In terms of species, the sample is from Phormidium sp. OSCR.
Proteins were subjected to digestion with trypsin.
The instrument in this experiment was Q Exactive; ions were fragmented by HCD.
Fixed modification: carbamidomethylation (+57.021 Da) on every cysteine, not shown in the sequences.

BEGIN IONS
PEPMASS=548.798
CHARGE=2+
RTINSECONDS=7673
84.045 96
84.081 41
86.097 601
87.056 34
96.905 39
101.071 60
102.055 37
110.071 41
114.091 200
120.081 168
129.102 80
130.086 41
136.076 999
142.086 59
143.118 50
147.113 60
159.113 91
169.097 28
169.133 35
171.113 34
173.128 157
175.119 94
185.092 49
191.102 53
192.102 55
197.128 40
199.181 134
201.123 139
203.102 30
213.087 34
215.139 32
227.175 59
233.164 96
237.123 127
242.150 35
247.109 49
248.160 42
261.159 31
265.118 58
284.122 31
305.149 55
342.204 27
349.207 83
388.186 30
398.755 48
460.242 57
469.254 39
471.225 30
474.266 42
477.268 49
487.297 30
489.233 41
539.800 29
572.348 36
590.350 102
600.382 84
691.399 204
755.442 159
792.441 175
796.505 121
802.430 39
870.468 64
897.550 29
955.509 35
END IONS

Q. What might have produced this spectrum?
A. {"[+42.0106]-VYTTLQTTK": "confident"}

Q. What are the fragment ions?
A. 147.113 y1 | 248.160 y2 | 349.207 y3 | 477.268 y4 | 590.350 y5 | 691.399 y6 | 792.441 y7 | 955.509 y8 | 142.086 b1 | 305.149 b2 | 129.102 y1-H2O | 130.086 y1-NH3 | 460.242 y4-NH3 | 469.254 y8-H2O++ | 388.186 b3-H2O | 489.233 b4-H2O | 114.091 a1 | 185.092 internal TT-H2O | 197.128 internal TL-H2O | 203.102 internal TT | 215.139 internal TL | 237.123 internal YT-CO | 242.150 internal LQ | 247.109 internal YT-H2O | 265.118 internal YT | 84.045 imm Q-NH3 | 84.081 imm K-NH3 | 86.097 imm L/I | 101.071 imm Q | 136.076 imm Y

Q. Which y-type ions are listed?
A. y1, y2, y3, y4, y5, y6, y7 and y8.

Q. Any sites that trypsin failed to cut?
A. Missed sites: 0.

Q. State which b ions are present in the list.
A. b1 and b2.